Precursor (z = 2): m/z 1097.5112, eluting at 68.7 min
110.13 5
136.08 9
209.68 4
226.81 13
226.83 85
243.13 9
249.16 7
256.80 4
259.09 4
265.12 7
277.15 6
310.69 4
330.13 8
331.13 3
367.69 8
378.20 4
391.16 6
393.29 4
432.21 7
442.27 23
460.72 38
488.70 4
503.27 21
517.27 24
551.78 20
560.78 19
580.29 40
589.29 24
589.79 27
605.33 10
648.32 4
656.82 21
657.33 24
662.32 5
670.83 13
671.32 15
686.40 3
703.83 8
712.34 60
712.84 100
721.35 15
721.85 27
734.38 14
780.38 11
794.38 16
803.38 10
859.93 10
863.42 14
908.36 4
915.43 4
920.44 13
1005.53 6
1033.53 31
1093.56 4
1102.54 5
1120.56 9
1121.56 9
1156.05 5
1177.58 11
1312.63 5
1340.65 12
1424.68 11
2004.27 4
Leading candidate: (tmtpro)-HYEEGLSGYTYLEEAE
How sure: high
Modified residues: a TMTpro tag on the N-terminus | Calculated mass: 2193.0074 Da | Cleavages seen: 10 of 15 | Precursor neutral mass: 2193.008 Da
Fragment assignments: 442.27 is b1; 605.33 is b2; 734.38 is b3; 863.42 is b4; 920.44 is b5; 1033.53 is b6; 1120.56 is b7; 1177.58 is b8; 589.29 is b8++; 1340.65 is b9; 670.83 is b9++; 721.35 is b10++; 330.13 is y3-H2O; 1102.54 is b7-H2O; 580.29 is b8-H2O++; 712.34 is b10-H2O++; 1005.53 is a6; 378.20 is int TYL; 136.08 is imm Y; 589.79 is b8++ M+1; 671.32 is b9++ M+1; 712.84 is b10-H2O++ M+1; 1121.56 is b7 M+1

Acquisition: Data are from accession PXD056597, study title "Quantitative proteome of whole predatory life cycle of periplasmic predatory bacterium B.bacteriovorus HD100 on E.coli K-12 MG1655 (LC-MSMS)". The analysed material came from Bdellovibrio bacteriovorus HD100. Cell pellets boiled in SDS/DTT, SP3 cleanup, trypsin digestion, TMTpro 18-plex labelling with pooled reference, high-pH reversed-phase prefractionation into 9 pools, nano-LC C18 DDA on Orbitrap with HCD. Experimental condition: strain: HD100 and K-12 MG1655; material: cell pellet; genotype: wild type; medium: Ca/HEPES buffer. The peptides come from proteins digested with trypsin. The mass spectrometer used for acquisition was Orbitrap Fusion Lumos.